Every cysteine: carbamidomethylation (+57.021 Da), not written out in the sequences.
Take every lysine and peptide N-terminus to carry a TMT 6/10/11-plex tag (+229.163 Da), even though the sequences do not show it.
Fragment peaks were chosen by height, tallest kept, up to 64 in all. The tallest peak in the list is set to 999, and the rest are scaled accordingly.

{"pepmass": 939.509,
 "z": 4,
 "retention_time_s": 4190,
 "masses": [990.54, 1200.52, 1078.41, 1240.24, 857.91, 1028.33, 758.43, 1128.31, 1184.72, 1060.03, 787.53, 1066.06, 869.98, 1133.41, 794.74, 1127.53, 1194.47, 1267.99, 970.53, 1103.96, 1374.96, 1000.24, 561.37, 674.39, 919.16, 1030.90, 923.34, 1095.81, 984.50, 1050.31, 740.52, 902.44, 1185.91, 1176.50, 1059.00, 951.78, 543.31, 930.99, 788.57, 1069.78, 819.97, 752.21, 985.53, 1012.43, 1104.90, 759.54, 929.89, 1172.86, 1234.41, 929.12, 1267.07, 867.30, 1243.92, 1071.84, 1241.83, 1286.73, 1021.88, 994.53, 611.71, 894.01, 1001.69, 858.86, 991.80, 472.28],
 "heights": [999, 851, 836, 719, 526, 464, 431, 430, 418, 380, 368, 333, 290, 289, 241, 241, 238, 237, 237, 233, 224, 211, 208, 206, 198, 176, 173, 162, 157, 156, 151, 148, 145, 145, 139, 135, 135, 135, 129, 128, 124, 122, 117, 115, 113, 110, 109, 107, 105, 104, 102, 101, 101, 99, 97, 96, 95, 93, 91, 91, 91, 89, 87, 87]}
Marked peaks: none
Candidates: no peptide assigned
Neutral mass: 3754.007 Da

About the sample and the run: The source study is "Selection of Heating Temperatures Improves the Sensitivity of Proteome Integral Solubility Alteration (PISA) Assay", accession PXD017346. The sample was taken from Homo sapiens. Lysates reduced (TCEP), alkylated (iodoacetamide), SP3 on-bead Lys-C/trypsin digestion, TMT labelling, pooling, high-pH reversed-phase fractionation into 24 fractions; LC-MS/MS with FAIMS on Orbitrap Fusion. Experimental condition: material: cell line lysate. The sample was digested using trypsin. The mass spectrometer used was Orbitrap Fusion, with CID as the fragmentation method. Fragment masses are of low resolution, good to about 0.5 m/z.